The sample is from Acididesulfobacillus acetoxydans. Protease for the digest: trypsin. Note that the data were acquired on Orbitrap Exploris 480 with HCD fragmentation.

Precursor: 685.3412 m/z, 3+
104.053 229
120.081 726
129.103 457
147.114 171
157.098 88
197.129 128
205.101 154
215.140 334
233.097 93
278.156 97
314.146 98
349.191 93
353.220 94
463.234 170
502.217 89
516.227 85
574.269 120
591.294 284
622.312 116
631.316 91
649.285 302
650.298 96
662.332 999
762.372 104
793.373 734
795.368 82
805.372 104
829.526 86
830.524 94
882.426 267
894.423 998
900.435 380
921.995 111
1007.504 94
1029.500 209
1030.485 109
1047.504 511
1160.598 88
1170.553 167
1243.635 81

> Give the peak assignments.
662.33 (y6) | 894.42 (y8) | 793.37 (y7) | 120.08 (immonium F) | 1047.50 (b9) | 129.10 (y1-H2O) | 900.44 (b8) | 215.14 (a2) | 591.29 (y5) | 882.43 (b8-H2O) | 104.05 (immonium M) | 1029.50 (b9-H2O) | 147.11 (y1) | 463.23 (y4) | 205.10 (TM-CO internal) | 574.27 (y5-NH3) | 622.31 (b11-H2O 2+) | 1030.49 (b9-NH3) | 314.15 (AQN internal) | 278.16 (y2) | 1007.50 (y9) | 349.19 (y3) | 233.10 (TM internal) | 631.32 (b11 2+) | 502.22 (KEED internal) | 1160.60 (b10) | 157.10 (GV internal) | 1243.64 (b11-H2O)

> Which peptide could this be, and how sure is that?
  ELGVKEEDFLTMAQNAMK (99%)

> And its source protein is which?
1,3-propanediol dehydrogenase (DEACI_0773, A0A8S0VVU0), residues 346 to 363.

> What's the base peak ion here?
The peak at m/z 662.332 comes from y6, that is, the last 6 residues (AQNAMK), charge 1+.

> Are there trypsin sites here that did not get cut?
1 found, after K5.

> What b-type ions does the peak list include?
b8, b9, b10 and b11.